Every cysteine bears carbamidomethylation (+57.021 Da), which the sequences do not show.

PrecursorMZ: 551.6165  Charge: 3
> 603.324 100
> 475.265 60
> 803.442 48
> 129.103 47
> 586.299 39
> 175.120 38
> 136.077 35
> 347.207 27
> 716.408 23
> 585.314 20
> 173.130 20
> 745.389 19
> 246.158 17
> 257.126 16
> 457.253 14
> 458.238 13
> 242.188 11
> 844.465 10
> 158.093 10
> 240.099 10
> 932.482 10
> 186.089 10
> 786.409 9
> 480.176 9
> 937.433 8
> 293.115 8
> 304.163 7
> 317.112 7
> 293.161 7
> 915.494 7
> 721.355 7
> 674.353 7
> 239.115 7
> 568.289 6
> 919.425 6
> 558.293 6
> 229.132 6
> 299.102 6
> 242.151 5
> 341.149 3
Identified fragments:
136.077 imm Y
158.093 y1-NH3
175.120 y1
229.132 y2-NH3
242.151 internal IQ
242.188 b2
246.158 y2
257.126 internal QQ
293.115 internal YE
293.161 y5-H2O++
299.102 internal NSN[Deamidated]-H2O
317.112 internal NSN[Deamidated]
347.207 y3
457.253 y4-H2O
458.238 y4-NH3
475.265 y4
480.176 internal NSN[Deamidated]Y
558.293 b5
585.314 y5-H2O
586.299 y5-NH3
603.324 y5
716.408 y6
721.355 b6
786.409 y7-NH3
803.442 y7
919.425 b8-H2O
932.482 y8
937.433 b8
Candidate: LKNSN[Deamidated]YESIQQTAR, 55%; else LKN[Deamidated]SNYESIQQTAR, 45%
Taxon: Homo sapiens
Precursor neutral mass: 1651.828 Da

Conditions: Material from Homo sapiens was analysed. The peptides come from proteins digested with trypsin. Fragmentation type: HCD.